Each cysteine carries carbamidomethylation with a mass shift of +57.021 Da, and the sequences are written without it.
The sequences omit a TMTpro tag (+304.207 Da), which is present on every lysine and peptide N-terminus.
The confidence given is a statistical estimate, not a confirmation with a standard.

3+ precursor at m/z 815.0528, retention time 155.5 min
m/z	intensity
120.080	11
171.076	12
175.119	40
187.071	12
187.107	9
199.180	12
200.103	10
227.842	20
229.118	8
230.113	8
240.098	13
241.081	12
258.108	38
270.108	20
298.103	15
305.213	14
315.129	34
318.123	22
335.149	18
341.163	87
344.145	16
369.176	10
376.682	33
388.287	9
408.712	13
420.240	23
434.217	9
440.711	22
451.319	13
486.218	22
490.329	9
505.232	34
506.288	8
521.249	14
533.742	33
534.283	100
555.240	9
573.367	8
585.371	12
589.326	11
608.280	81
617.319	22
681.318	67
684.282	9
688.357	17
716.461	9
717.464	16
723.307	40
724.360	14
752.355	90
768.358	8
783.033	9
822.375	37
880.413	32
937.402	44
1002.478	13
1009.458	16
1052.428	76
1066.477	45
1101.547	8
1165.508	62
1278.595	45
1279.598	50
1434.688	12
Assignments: y1 175.119, internal EG 187.071, internal SV 187.107, internal AQ 200.103, internal LD 229.118, internal QE-CO 230.113, internal QE-H2O 240.098, internal QE 258.108, cleaved tag 305.213, internal QEG 315.129, y2-NH3 318.123, y2 335.149, internal LDD 344.145, b1 420.240, y3 434.217, a2 506.288, y4 521.249, b2 534.283, y5 608.280, b3-CH4SO 617.319, b3 681.318, b4-CH4SO 688.357, y6 723.307, a4 724.360, b4 752.355, y7 822.375, b5 880.413, y8 937.402, b7-CH4SO 1002.478, b6 1009.458, y9 1052.428, b7 1066.477, b8-CH4SO 1101.547, y10 1165.508, y11 1278.595, y11+i 1279.598, y13 1434.688
Best hit: DNM(+15.99)AQEGVILDDVDSSVCR (0.99)
Modified residues: oxidation on M3
Theoretical neutral mass: 2442.1327 Da
Precursor error: +1.6 ppm
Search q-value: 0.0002
Source protein: N-terminal Xaa-Pro-Lys N-methyltransferase 1 (NTMT1, Q9BV86)
Protein's organism: Homo sapiens
Order taken from the database: none

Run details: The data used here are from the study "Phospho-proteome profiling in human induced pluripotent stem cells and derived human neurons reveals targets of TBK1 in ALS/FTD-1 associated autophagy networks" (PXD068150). The sample is from Homo sapiens. Experimental condition: method: TMTpro 18-plex, Orbitrap HCD MS2. Proteolysis was carried out with trypsin. Fragmentation technique: HCD.